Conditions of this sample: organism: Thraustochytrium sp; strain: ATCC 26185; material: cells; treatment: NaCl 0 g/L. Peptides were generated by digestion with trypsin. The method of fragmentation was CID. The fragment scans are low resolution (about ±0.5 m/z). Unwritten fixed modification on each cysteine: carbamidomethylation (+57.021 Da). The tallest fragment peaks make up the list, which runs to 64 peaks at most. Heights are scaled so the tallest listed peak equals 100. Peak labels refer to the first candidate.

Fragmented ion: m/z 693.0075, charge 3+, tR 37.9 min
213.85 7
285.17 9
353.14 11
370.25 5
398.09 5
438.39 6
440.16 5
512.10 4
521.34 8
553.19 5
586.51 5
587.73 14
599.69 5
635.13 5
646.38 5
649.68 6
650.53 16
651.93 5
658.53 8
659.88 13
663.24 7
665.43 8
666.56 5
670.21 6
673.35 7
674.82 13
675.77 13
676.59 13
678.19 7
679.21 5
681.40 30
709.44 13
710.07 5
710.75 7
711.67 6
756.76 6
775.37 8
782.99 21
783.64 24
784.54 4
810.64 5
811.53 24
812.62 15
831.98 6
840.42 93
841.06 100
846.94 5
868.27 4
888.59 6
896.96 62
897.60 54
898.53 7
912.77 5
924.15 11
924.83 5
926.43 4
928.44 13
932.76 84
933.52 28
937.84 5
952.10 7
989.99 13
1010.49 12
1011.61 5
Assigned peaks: 440.16 = y3, 553.19 = y4, 1010.49 = y9, 587.73 = y10^2+, 651.93 = y11^2+, 709.44 = y12^2+, 782.99 = y13^2+, 840.42 = y14^2+, 896.96 = y15^2+, 932.76 = y16^2+, 285.17 = b3, 398.09 = b4, 775.37 = b7, 952.10 = b17^2+, 674.82 = b12-H2O^2+, 1011.61 = y9 13C
Potential peptides:
1) VNAIDFDEYPTTSAIHQR (firm)
Modifications: none | Molecular formula: C91H137N25O31 | Monoisotopic mass: 2075.9912 Da | Precursor error: +4.5 ppm | Share of listed intensity explained: 39% | Backbone bonds with an ion: 11 of 17 | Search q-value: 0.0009 | Precursor neutral mass: 2076.001 Da | Order taken from the database: V1-N2, P10-A14, H16-Q17